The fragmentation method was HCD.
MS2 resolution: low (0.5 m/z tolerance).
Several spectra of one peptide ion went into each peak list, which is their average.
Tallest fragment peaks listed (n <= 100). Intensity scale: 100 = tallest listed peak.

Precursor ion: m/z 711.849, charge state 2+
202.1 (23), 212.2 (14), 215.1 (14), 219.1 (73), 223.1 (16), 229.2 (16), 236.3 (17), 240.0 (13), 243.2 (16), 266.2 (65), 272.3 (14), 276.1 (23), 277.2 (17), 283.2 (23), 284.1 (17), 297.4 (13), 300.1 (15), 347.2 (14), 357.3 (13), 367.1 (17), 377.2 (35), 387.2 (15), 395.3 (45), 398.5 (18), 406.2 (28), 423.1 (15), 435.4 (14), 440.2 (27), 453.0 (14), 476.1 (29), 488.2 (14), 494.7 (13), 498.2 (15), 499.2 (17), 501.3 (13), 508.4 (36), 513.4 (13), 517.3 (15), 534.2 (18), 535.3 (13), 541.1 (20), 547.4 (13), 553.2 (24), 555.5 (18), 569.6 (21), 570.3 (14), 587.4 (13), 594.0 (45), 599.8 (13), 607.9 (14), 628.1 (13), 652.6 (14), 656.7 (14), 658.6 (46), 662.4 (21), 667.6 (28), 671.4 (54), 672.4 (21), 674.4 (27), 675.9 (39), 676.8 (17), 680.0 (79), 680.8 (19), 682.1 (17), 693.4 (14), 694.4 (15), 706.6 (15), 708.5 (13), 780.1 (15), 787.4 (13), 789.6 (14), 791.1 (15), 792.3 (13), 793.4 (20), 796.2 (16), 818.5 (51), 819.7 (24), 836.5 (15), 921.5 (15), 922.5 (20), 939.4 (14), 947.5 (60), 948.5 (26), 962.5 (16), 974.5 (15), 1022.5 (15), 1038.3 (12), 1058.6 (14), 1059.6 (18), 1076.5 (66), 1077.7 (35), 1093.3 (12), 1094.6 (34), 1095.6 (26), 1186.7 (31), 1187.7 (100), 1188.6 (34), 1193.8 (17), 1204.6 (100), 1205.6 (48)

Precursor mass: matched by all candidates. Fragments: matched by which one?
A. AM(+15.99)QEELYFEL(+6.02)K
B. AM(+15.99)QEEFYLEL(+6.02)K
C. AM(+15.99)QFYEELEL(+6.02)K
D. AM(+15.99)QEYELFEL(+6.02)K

Answer: B
Ion types: b and y; matched: 10 for A, 12 for B, 8 for C and 9 for D.

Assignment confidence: secure, 99%
Fragment annotation: 1204.6: y9, 219.1: b2, 1076.5: y8, 266.2: y2, 947.5: y7, 671.4: y5, 818.5: y6, 1205.6: y9 13C, 395.3: y3, 508.4: y4, 1077.7: y8 13C, 476.1: b4, 948.5: y7 13C, 672.4: y5 13C, 1059.6: y8-NH3, 1058.6: y8-H2O, 347.2: b3